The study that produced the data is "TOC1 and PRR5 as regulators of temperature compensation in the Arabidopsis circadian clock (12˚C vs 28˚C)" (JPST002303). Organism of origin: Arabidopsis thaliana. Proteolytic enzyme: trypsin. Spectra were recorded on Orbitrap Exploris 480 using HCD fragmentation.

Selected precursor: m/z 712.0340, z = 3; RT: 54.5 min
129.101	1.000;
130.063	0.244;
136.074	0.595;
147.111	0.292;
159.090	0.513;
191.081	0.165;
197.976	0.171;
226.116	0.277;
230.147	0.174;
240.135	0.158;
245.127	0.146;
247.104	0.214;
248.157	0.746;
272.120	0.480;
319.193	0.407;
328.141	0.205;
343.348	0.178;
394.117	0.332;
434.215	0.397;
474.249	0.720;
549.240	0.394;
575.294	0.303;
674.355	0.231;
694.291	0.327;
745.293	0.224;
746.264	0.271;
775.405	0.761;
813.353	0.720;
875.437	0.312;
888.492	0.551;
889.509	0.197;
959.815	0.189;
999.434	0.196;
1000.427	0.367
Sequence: VGDIM(ox)TEENKLITVTPETK
Match probability: 0.90
Mods: oxidation on M5
Mass error: -3.4 ppm
Backbone bonds with an ion: 9 of 18
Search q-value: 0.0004
Neutral mass: 2133.080 Da
Stretches of unproven order: V1-D3, M5-L11, P16-E17
Identified fragments: y(1) 147.111, y(2) 248.157, y(4) 474.249, y(5) 575.294, y(6) 674.355, y(7) 775.405, y(8) 888.492, y(15)^2 875.437, b(3) 272.120, y(2)-H2O 230.147, a(2) 129.101